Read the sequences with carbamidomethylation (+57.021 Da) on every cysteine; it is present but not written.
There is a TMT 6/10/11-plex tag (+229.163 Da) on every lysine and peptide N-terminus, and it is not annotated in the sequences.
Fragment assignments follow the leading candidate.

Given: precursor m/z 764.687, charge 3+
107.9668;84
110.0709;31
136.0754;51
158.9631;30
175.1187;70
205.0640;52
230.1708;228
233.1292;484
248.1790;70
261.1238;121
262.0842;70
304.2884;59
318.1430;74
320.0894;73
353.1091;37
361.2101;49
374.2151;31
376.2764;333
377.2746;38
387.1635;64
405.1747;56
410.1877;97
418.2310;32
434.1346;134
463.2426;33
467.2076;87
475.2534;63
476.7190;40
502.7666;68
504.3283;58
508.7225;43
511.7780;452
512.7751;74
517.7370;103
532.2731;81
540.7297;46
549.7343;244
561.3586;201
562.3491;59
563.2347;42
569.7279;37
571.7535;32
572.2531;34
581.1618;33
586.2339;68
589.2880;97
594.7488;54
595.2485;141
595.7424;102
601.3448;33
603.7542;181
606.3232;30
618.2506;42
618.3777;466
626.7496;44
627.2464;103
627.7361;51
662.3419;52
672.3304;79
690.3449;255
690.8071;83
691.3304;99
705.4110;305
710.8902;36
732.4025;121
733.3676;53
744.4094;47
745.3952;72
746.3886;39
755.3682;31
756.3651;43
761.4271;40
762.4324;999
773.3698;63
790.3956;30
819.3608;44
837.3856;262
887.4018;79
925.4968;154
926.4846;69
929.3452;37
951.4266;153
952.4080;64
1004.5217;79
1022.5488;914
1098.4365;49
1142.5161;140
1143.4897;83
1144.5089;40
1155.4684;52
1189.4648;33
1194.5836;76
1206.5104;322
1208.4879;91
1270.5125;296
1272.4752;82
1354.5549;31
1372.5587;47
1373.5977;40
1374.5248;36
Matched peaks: 376.2764 [y1], 504.3283 [y2], 561.3586 [y3], 618.3777 [y4], 705.4110 [y5], 762.4324 [y6], 925.4968 [y7], 463.2426 [y7²⁺], 1022.5488 [y8], 511.7780 [y8²⁺], 1194.5836 [y10], 361.2101 [b1], 418.2310 [b2], 475.2534 [b3], 532.2731 [b4], 589.2880 [b5], 690.3449 [b6], 837.3856 [b7], 951.4266 [b8], 1098.4365 [b9], 1155.4684 [b10], 1270.5125 [b11], 601.3448 [y4-NH3], 744.4094 [y6-H2O], 745.3952 [y6-NH3], 1004.5217 [y8-H2O], 502.7666 [y8-H2O²⁺], 672.3304 [b6-H2O], 819.3608 [b7-H2O], 1206.5104 [b11-CH4SO], 205.0640 [M(+15.99)G internal], 233.1292 [PY-CO internal], 261.1238 [PY internal], 262.0842 [M(+15.99)N internal], 318.1430 [PYG internal], 320.0894 [M(+15.99)GD internal], 405.1747 [PYGS internal], 434.1346 [NM(+15.99)GD internal], 136.0754 [Y immonium], 230.1708 [intact tag]
Sequence: MGGGGTM(+15.99)NM(+15.99)GDPYGSGGQK 0.99
Modifications: oxidation on M7 and oxidation on M9
Cleavages seen: 18 of 18
Taxon: Rattus norvegicus
Order taken from the database: none

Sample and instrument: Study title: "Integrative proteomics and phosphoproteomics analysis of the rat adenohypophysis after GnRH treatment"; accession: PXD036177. Derived from Rattus norvegicus. Experimental condition: material: adenohypophysis; multiplexed conditions: negative control and GnRH (gonadorelin) treated. The protease here was trypsin. Spectra were recorded on Q Exactive HF using HCD fragmentation.